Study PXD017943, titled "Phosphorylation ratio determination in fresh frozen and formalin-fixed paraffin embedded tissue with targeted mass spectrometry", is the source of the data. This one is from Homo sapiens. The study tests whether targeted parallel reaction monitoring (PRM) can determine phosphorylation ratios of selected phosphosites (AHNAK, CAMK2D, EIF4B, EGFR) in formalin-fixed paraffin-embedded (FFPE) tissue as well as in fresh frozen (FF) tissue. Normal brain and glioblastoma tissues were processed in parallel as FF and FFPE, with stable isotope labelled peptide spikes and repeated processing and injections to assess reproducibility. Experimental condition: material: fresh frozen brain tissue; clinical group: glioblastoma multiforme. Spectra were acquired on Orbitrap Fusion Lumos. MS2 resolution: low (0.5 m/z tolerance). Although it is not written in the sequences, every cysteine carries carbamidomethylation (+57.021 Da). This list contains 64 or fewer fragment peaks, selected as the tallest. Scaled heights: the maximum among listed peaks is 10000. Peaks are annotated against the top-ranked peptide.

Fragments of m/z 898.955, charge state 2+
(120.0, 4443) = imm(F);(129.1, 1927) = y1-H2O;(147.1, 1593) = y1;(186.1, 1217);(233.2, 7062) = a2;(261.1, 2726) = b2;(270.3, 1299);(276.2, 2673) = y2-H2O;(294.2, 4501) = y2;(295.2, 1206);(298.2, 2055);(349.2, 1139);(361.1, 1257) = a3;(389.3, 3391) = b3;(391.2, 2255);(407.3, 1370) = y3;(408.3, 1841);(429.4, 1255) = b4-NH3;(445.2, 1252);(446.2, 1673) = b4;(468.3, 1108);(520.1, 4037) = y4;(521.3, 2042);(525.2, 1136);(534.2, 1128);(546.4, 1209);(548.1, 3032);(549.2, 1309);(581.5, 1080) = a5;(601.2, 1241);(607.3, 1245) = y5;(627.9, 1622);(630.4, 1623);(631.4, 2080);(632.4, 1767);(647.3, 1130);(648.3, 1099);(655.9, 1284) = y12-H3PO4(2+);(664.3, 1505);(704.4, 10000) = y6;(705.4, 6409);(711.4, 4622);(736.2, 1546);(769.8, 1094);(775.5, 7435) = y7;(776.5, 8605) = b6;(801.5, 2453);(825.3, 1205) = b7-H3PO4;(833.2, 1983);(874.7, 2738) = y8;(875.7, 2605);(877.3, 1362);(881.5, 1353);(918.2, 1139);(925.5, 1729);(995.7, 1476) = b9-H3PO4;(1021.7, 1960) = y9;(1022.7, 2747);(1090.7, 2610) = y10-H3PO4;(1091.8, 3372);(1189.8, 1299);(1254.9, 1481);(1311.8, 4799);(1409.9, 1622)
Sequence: LFQGYS[Phospho]FVAPSILFK (99%)
Elemental formula: C86H126N17O23P
Source protein: Ribosomal protein S6 kinase alpha-5 (RPS6KA5, O75582)
Position in protein: 371-385
Species: Homo sapiens
Stretches of unproven order: L1-F2, Y5-S6